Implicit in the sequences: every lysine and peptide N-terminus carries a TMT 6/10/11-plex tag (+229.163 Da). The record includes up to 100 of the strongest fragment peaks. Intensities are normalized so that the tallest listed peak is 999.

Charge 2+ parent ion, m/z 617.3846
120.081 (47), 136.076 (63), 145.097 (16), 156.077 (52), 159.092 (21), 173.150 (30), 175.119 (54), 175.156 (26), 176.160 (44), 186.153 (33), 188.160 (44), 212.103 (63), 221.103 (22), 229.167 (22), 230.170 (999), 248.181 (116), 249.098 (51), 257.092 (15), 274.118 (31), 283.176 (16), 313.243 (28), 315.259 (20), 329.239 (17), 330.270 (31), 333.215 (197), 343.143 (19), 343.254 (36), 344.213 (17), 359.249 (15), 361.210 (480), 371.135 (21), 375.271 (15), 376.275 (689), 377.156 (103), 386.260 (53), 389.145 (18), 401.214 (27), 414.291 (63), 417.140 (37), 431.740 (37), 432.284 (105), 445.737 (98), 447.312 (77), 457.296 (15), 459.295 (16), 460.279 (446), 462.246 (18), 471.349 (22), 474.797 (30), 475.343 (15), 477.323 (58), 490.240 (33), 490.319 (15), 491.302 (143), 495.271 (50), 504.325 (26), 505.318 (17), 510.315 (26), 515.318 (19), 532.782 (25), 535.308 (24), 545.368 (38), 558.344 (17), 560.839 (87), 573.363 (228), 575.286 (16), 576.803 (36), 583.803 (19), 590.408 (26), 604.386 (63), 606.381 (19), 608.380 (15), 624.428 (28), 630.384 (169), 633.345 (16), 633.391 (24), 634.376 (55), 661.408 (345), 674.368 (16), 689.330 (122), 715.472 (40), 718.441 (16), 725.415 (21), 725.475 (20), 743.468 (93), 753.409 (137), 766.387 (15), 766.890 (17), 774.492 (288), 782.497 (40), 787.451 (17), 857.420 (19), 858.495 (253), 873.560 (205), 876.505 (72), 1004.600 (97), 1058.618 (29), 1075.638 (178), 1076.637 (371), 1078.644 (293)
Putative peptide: MVIGIDK (prob. 75%) or MVLGLDK (prob. 20%)
These differ only by I and L, which have the same mass.
Precursor neutral mass: 1232.755 Da
Matched peaks under the best match:
- tag ion, 230.170
- a1, 333.215
- y1-NH3, 359.249
- b1, 361.210
- y1, 376.275
- a2, 432.284
- b2, 460.279
- y2, 491.302
- a3, 545.368
- b3, 573.363
- y3, 604.386
- parent-H2O²⁺, 608.380
- b4, 630.384
- y4, 661.408
- a5, 715.472
- b5, 743.468
- y5, 774.492
- b6, 858.495
- y6, 873.560

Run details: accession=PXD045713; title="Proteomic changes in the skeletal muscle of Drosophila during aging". Organism of origin: Drosophila melanogaster. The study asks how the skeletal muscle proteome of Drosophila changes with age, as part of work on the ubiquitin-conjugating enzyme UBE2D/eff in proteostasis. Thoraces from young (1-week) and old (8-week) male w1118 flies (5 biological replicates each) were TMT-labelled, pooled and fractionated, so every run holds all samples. Experimental condition: run type: fraction series; strain: w1118; material: thorax (skeletal muscle), male; mixed conditions: age 1 week and 8 weeks; fraction: 9. Protease used: trypsin. Fragment spectra were generated by HCD and measured on Orbitrap Fusion.